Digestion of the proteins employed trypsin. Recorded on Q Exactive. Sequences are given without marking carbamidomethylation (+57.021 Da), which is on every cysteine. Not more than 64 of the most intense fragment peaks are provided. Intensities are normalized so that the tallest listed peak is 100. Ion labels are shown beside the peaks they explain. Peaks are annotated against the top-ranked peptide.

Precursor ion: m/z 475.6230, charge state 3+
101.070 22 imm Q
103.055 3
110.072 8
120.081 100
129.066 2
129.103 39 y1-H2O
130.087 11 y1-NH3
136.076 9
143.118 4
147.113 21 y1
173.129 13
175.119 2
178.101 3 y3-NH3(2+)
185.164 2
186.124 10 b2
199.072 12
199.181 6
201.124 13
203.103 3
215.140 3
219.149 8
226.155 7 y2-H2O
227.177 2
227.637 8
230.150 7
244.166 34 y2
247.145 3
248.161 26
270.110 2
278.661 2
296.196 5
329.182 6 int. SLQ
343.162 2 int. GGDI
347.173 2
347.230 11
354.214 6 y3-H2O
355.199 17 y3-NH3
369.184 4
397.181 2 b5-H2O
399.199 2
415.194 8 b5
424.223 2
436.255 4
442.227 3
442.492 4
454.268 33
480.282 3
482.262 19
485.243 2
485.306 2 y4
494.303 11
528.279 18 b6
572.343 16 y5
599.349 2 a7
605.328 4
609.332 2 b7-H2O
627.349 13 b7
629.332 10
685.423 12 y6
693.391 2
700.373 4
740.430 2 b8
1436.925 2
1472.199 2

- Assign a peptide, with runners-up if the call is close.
  GKGGDIVLLSLQPK - 0.99

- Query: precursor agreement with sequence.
  Calculation gives m/z 475.6206, hence an error of +5.1 ppm.

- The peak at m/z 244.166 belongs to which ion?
  At m/z 244.166: y2, corresponding to the last 2 residues (PK), charge 1+.

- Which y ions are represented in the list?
  y1, y2, y4, y5 and y6.